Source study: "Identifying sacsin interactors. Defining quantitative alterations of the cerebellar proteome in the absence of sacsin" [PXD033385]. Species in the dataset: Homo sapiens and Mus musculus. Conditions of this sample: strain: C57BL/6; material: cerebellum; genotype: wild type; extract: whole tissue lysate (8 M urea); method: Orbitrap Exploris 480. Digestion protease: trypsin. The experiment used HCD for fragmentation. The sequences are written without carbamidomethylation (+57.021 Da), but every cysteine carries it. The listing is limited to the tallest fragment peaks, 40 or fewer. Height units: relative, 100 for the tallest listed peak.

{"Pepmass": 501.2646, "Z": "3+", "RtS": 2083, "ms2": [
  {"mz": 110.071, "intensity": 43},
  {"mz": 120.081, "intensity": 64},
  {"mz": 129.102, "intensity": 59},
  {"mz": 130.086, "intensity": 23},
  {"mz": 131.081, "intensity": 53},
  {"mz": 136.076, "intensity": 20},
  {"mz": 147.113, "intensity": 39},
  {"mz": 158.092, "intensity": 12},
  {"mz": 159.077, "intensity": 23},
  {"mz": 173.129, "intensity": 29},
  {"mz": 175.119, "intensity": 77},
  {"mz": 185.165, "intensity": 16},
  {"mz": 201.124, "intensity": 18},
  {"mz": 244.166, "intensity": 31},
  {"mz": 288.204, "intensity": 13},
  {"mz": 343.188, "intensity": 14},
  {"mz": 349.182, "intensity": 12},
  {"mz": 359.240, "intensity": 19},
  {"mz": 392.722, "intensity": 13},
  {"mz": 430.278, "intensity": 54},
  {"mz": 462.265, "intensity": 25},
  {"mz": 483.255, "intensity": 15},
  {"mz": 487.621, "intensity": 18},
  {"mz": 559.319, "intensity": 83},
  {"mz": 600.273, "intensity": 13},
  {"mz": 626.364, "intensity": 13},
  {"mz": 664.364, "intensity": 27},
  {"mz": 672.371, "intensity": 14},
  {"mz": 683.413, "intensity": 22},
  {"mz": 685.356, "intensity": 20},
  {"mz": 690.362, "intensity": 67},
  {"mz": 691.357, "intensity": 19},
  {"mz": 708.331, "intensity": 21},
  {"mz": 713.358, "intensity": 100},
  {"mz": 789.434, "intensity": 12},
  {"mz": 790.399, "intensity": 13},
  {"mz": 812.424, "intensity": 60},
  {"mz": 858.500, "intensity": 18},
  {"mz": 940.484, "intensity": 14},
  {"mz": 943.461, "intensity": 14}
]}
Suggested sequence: LARNEEVMEAALR, high
Calculated monoisotopic mass: 1500.7719 Da
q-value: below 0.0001
Protein's organism: Mus musculus
Precursor neutral mass: 1500.772 Da
Peak identities: 175.119 [y1+ +R]; 288.204 [y2+ +L]; 359.240 [y3+ +A]; 430.278 [y4+ +A]; 559.319 [y5+ +E]; 690.362 [y6+ +M]; 789.434 [y7+ +V]; 713.358 [b6+]; 812.424 [b7+ +V]; 943.461 [b8+ +M]; 158.092 [y1-NH3+]